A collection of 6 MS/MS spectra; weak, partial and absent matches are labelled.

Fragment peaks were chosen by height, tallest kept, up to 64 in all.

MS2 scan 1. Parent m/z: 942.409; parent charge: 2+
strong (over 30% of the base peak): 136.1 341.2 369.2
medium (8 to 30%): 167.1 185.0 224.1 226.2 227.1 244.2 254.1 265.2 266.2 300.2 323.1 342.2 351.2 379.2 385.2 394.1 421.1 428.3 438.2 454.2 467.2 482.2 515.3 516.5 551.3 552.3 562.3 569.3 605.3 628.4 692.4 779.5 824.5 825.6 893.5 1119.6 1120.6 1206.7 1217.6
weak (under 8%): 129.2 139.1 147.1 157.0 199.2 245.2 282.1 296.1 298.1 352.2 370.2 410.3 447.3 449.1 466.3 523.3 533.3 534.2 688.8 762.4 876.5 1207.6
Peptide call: S[Phospho]PSDLSPES[Phospho]PVLSSPPK
Probability: 75%
Could also be: SPS[Phospho]DLSPES[Phospho]PVLSSPPK - 10%; S[Phospho]PSDLS[Phospho]PESPVLSSPPK - 10%
The doubt is over which residue is modified.
Annotated peaks, assuming the first: y1-18 (129.2), y1 (147.1), b2-98 (167.1), y2-18 (226.2), y2-17 (227.1), y2 (244.2), b3-98 (254.1), b2 (265.2), y3-18 (323.1), y3 (341.2), b3 (352.2), b4-98 (369.2), b4-98 13C (370.2), y4-18 (410.3), y4 (428.3), y9-98^2 (447.3), b4-18 (449.1), b4 (467.2), b5-98 (482.2), y5 (515.3), y5 13C (516.5), b5-18 (562.3), b6-98 (569.3), y6 (628.4), y8 (824.5), y8 13C (825.6), y11-98 (1119.6), y10 (1120.6), y12-98 (1206.7), y12-98 13C (1207.6), y11 (1217.6)

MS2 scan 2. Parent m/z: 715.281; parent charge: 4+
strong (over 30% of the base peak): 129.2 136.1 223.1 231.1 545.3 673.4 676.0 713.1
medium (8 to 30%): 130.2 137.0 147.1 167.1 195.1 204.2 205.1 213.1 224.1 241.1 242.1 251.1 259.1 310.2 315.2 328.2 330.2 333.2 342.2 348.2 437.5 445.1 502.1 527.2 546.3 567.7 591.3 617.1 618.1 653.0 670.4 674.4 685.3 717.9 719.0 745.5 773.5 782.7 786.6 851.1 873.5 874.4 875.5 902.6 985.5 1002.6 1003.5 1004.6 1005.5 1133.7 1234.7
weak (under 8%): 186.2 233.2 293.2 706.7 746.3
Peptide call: EESYES[Phospho]S[Phospho]GEHESLTMESLKPDEGK
Probability: 50%
Could also be: EES[Phospho]YES[Phospho]SGEHESLTMESLKPDEGK - 15%; EES[Phospho]YESS[Phospho]GEHESLTMESLKPDEGK - 10%; EESYES[Phospho]SGEHES[Phospho]LTMESLKPDEGK - 5%
The doubt is over which residue is modified.
Annotated peaks, assuming the first: y1-18 (129.2), immonium Y (136.1), y1 (147.1), y3^2 (167.1), y2-18 (186.2), y2 (204.2), a2 (231.1), b2-18 (241.1), b2 (259.1), y3-18 (315.2), y3 (333.2), y8^2 (437.5), y5-18 (527.2), y5 (545.3), y5 13C (546.3), y11^2 (618.1), y6 (673.4), b12-98^2 (706.7), b11^2 (713.1), y13^2 (717.9), y14^2 (782.7), y7 (786.6), y15^2 (851.1), y8 (873.5), y9-17 (985.5), y9 (1002.6), y10 (1133.7), y11 (1234.7)

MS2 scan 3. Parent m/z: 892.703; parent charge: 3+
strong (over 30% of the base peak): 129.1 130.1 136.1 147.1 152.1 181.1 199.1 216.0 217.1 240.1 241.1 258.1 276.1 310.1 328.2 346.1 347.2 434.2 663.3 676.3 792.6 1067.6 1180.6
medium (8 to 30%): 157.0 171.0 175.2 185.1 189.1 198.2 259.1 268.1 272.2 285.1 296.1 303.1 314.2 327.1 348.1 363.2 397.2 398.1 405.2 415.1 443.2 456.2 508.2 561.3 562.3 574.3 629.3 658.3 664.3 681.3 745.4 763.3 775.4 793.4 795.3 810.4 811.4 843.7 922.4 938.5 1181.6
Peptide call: SQSEEQSEASS[Phospho]EHLEQFTQSAEK
Probability: 35%
Could also be: SQSEEQSEAS[Phospho]SEHLEQFTQSAEK - 30%; SQSEEQS[Phospho]EASSEHLEQFTQSAEK - 30%
The doubt is over which residue is modified.
Annotated peaks, assuming the first: y1-18 (129.1), y1 (147.1), b2 (216.0), y2 (276.1), b3-18 (285.1), b3 (303.1), y3 (347.2), b4-17 (415.1), y4 (434.2), b5 (561.3), y5 (562.3), y6 (663.3), y7 (810.4), y8 (938.5), y9 (1067.6), y10 (1180.6), y10 13C (1181.6)

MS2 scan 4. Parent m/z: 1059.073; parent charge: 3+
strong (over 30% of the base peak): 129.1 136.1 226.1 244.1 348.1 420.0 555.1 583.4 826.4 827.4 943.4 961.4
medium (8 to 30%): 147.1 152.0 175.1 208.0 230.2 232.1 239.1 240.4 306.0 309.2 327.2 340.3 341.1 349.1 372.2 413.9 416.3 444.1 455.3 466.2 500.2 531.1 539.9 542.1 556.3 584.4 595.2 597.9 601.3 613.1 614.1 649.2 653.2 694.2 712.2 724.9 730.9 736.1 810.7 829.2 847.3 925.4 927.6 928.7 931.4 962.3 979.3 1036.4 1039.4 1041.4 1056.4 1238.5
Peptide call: KAESSESDSDSDSDS[Phospho]SS[Phospho]EEETPQTQKPK
Probability: 15%
Could also be: KAESSESDSDSDSDS[Phospho]S[Phospho]SEEETPQTQKPK - 10%; KAESSESDSDSDS[Phospho]DSSS[Phospho]EEETPQTQKPK - 10%; KAESSESDSDSDSDSS[Phospho]S[Phospho]EEETPQTQKPK - 10%
The doubt is over which residue is modified.
Annotated peaks, assuming the first: y1-18 (129.1), y1 (147.1), y2-18 (226.1), y2 (244.1), y3 (372.2), y7^2 (413.9), b4 (416.3), y4 (500.2), y5 (601.3), y7 (826.4), y7 13C (827.4), y8 (927.6), y8 13C (928.7), b17^2 (931.4), b10 (1036.4), b12 (1238.5)

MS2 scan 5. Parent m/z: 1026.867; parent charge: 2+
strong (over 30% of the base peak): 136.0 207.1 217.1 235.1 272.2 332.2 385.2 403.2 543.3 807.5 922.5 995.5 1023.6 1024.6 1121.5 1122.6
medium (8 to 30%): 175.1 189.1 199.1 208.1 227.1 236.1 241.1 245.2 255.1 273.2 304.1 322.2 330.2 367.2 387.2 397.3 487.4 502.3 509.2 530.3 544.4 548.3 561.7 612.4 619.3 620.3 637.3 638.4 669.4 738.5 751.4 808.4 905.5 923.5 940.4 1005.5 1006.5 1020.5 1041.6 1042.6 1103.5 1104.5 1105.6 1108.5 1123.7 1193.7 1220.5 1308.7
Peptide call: SFSEDAVT[Phospho]DS[Phospho]SGS[Phospho]GTLPR
Probability: 40%
Could also be: SFSEDAVT[Phospho]DSS[Phospho]GS[Phospho]GTLPR - 40%; SFSEDAVTDS[Phospho]S[Phospho]GS[Phospho]GTLPR - 10%; SFSEDAVT[Phospho]DS[Phospho]S[Phospho]GSGTLPR - 5%
The doubt is over which residue is modified.
Annotated peaks, assuming the first: y1 (175.1), a2 (207.1), b2-18 (217.1), b2 (235.1), y2-17 (255.1), y2 (272.2), b3-18 (304.1), b3 (322.2), y3-18 (367.2), y3 (385.2), y5 (543.3), y5 13C (544.4), y6-98 (612.4), b6-18 (619.3), b6 (637.3), y7-98 (669.4)

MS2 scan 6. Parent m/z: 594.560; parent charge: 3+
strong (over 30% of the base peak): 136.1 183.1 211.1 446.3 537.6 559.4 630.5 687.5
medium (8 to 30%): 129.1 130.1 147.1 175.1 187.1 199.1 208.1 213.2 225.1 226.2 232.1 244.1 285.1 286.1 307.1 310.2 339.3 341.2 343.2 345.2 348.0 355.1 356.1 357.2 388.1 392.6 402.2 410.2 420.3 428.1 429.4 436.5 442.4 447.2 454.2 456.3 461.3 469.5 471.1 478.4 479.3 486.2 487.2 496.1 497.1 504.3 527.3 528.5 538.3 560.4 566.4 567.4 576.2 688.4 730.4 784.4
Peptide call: GS[Phospho]HSQSS[Phospho]S[Phospho]PGALTLGR
Probability: 20%
Could also be: GSHS[Phospho]QSS[Phospho]S[Phospho]PGALTLGR - 20%; GS[Phospho]HSQS[Phospho]SS[Phospho]PGALTLGR - 15%; GSHSQS[Phospho]S[Phospho]S[Phospho]PGALTLGR - 15%
The doubt is over which residue is modified.
Annotated peaks, assuming the first: y1 (175.1), b2 (225.1), y2 (232.1), y3 (345.2), y4 (446.3), y4 13C (447.2), y5 (559.4), y5 13C (560.4), y6 (630.5), y7 (687.5), y7 13C (688.4)

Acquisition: The biological material was derived from Mus musculus. Instrument | Orbitrap Fusion Lumos. Fragment tolerance: 0.5 m/z.